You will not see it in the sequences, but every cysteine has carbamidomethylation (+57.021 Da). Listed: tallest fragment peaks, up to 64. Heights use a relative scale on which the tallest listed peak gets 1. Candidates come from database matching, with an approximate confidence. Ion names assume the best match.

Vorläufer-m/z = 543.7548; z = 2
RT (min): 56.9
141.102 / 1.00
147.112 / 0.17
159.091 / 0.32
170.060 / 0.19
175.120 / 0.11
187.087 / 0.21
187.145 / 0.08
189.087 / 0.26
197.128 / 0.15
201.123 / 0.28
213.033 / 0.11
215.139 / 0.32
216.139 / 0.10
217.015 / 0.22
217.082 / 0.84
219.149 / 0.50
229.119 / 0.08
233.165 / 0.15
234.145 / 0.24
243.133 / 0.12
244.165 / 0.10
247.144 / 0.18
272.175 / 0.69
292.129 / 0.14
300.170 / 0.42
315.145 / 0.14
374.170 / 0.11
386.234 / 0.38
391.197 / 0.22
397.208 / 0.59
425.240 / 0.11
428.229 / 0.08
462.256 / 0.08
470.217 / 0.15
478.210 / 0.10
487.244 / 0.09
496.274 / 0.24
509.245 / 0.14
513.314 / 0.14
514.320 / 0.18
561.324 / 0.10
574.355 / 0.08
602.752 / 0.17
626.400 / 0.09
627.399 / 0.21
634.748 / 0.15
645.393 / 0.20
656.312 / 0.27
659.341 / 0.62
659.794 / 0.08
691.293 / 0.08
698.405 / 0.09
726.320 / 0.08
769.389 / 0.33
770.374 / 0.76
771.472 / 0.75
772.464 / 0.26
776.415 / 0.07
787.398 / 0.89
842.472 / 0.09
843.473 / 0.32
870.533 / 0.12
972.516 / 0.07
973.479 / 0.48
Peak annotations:
m/z 175.120: y1+
m/z 509.245: y4+
m/z 656.312: y5+
m/z 769.389: y6+
Peptide candidates:
- GEMLFYGNR: 0.90
Elemental formula: C48H71N13O14S
Calculated mass: 1085.4964 Da
Explained intensity: 5%
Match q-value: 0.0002
Order not shown by the fragments: G1-M3, Y6-N8
Likely also present: IWQYVYSK/2 at m/z 543.78, with y1+ 147.112, y2+ 234.145, b2+ 300.170, y3+ 397.208, b3+ 428.229, y4+ 496.274, y5+ 659.341, y6+ 787.398, y7+ 973.479

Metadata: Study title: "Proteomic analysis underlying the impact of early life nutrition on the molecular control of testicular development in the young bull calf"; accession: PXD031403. Origin (species): Bos taurus. The proteins underwent trypsin digestion. These are HCD spectra acquired on Q Exactive.